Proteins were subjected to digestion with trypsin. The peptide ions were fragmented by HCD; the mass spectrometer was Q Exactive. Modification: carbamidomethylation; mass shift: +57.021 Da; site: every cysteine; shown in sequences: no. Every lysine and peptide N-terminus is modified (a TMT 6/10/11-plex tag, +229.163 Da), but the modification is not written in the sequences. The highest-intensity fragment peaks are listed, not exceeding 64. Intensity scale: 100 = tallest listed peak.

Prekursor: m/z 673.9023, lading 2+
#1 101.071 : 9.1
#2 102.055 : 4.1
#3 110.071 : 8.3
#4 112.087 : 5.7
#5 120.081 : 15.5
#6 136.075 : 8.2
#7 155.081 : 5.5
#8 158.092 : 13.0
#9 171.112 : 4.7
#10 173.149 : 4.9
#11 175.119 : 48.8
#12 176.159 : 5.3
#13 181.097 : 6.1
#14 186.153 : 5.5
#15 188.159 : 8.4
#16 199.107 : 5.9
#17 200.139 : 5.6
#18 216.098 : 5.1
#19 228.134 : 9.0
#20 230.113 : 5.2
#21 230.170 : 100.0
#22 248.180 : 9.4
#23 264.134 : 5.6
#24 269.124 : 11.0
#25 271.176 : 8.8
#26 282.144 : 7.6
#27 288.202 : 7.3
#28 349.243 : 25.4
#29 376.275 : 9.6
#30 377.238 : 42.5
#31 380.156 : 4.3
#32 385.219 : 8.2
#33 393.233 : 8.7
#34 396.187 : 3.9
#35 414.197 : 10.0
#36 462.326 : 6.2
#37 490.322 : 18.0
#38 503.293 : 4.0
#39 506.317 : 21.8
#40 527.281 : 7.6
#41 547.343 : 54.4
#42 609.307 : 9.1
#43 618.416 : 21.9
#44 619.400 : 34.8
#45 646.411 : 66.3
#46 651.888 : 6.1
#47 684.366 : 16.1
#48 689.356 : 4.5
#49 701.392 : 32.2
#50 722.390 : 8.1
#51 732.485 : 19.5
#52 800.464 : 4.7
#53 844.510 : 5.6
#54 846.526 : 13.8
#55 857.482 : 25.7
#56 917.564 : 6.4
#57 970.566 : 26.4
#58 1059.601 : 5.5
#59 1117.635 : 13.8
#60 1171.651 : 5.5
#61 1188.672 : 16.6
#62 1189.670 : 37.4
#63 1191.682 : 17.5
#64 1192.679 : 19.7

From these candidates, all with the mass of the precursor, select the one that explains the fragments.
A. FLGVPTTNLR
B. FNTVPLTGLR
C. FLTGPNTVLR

Candidate A.

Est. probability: 99%
Assignments:
| m/z | ion |
|---|---|
| 112.09 | immonium R-NH3 |
| 120.08 | immonium F |
| 158.09 | y1-NH3 |
| 171.11 | int(LG) |
| 175.12 | y1 |
| 181.10 | int(PT-H2O) |
| 199.11 | int(PT) |
| 200.14 | int(NL-CO) |
| 216.10 | int(TN) |
| 228.13 | int(NL) |
| 230.17 | whole tag |
| 271.18 | y2-NH3 |
| 288.20 | y2 |
| 349.24 | a1 |
| 377.24 | b1 |
| 385.22 | y3-NH3 |
| 414.20 | int(PTTN) |
| 462.33 | a2 |
| 490.32 | b2 |
| 503.29 | y4 |
| 527.28 | int(PTTNL) |
| 547.34 | b3 |
| 618.42 | a4 |
| 646.41 | b4 |
| 684.37 | y6-NH3 |
| 701.39 | y6 |
| 800.46 | y7 |
| 844.51 | b6 |
| 857.48 | y8 |
| 970.57 | y9 |
| 1059.60 | b8 |